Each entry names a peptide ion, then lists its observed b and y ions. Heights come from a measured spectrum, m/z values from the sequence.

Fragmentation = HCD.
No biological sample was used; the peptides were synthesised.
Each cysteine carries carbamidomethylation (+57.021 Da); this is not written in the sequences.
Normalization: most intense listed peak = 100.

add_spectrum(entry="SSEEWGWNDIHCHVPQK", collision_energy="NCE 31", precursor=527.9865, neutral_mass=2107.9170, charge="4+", mz=[147.113, 175.071, 275.171, 304.114, 340.180, 372.224, 384.695, 416.536, 433.157, 453.224, 471.293, 478.563, 497.570, 509.766, 559.597, 567.280, 608.352, 619.236, 624.301, 676.257, 717.341, 745.852, 768.382, 838.891, 903.412, 905.441, 1018.525], intensity=[9, 25, 5, 6, 1, 83, 4, 4, 9, 20, 11, 4, 5, 26, 8, 22, 5, 2, 100, 10, 26, 68, 12, 22, 5, 12, 1], label=["y1", "b2", "y2", "b3", "y8^3+", "y3", "y6^2+", "y10^3+", "b4", "y7^2+", "y4", "y11^3+", "y12^3+", "y8^2+", "y13^3+", "y9^2+", "y5", "b5", "y10^2+", "b6", "y11^2+", "y12^2+", "y6", "y13^2+", "y14^2+", "y7", "y8"])

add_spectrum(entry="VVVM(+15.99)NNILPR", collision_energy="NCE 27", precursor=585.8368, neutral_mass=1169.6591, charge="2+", mz=[175.119, 199.144, 272.172, 298.213, 363.716, 385.256, 437.234, 445.248, 486.768, 498.340, 536.303, 559.291, 612.383, 673.334, 726.426, 786.418, 873.461, 899.502, 972.530, 1071.598], intensity=[8, 76, 100, 15, 1, 48, 22, 8, 83, 14, 10, 2, 13, 4, 54, 9, 53, 5, 66, 3], label=["y1", "b2", "y2", "b3", "y6^2+", "y3", "y7^2+", "b4", "y8^2+", "y4", "y9^2+", "b5", "y5", "b6", "y6", "b7", "y7", "b8", "y8", "y9"])

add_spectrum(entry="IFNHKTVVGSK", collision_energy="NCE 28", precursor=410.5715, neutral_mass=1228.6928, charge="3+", mz=[147.113, 234.145, 261.160, 291.166, 359.727, 371.206, 390.235, 420.740, 428.256, 485.277, 489.303, 512.262, 542.301, 558.812, 590.351, 640.357, 718.446, 741.404, 855.505], intensity=[17, 5, 6, 14, 1, 7, 17, 3, 26, 40, 7, 1, 4, 100, 17, 2, 15, 1, 6], label=["y1", "y2", "b2", "y3", "y7^2+", "b6^2+", "y4", "b7^2+", "y8^2+", "y9^2+", "y5", "b4", "b10^2+", "y10^2+", "y6", "b5", "y7", "b6", "y8"])

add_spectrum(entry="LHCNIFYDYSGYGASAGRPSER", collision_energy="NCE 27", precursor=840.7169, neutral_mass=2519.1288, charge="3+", mz=[175.119, 251.150, 411.181, 488.246, 525.224, 638.308, 729.342, 785.376, 786.856, 868.387, 941.921, 948.440, 998.463, 1055.485, 1063.467, 1135.500], intensity=[3, 46, 11, 2, 6, 9, 20, 3, 11, 16, 45, 2, 9, 25, 2, 100], label=["y1", "b2", "b3", "y4", "b4", "b5", "y14^2+", "b6", "y15^2+", "y16^2+", "y17^2+", "b7", "y18^2+", "y19^2+", "b8", "y20^2+"])

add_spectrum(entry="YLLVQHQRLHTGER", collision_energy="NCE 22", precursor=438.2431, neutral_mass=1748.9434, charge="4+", mz=[175.119, 231.619, 277.155, 300.148, 304.162, 332.849, 361.183, 377.716, 378.536, 390.239, 421.222, 430.247, 434.741, 454.245, 462.231, 463.930, 489.307, 491.939, 498.770, 529.634, 567.300, 599.290, 631.329, 644.867, 680.863, 712.374, 737.405], intensity=[1, 1, 8, 1, 1, 1, 1, 1, 1, 1, 2, 1, 1, 11, 1, 1, 1, 100, 2, 29, 4, 1, 5, 1, 2, 1, 1], label=["y1", "y4^2+", "b2", "y5^2+", "y2", "y8^3+", "y3", "b6^2+", "y9^3+", "b3", "y10^3+", "b10^3+", "y7^2+", "y11^3+", "y4", "b11^3+", "b4", "y12^3+", "y8^2+", "y13^3+", "y9^2+", "y5", "y10^2+", "b10^2+", "y11^2+", "y6", "y12^2+"])